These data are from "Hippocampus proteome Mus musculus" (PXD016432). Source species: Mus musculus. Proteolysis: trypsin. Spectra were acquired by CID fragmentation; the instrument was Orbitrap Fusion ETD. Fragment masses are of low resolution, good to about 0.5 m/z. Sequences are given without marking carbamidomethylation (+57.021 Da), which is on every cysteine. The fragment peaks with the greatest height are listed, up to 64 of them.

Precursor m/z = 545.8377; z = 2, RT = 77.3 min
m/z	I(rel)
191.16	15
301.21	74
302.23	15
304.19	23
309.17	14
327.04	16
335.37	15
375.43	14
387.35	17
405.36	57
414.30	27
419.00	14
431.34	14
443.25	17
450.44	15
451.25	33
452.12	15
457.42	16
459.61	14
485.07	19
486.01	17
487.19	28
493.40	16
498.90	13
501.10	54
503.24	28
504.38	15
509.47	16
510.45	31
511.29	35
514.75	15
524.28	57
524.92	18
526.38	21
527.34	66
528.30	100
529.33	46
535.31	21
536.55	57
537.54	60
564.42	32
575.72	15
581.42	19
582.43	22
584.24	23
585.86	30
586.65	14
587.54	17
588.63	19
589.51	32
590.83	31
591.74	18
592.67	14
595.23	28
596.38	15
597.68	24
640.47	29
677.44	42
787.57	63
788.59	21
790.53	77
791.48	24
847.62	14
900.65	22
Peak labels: y3 +GPK at 301.21 | y4 +L at 414.30 | y5 +L at 527.34 | y6 +I at 640.47 | y7 +F at 787.57 | y8 +L at 900.65 | b1 +[Carbamyl]-F at 191.16 | b2 +L at 304.19 | b3 +F at 451.25 | b4 +I at 564.42 | b5 +L at 677.44 | b6 +L at 790.53 | b7 +G at 847.62 | y7 isotope at 788.59 | b6 isotope at 791.48
Call: [Carbamyl]-FLFILLGPK
Chance of being right: 0.90
PTMs: carbamylation on the N-terminus | Chemical formula: C56H87N11O11 | Calculated mass: 1089.6587 Da | Precursor error: +2.0 ppm | Share of listed intensity explained: 31% | Bonds covered: 7 of 8 | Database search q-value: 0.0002 | From protein: Electrogenic sodium bicarbonate cotransporter 1 (Slc4a4, O88343)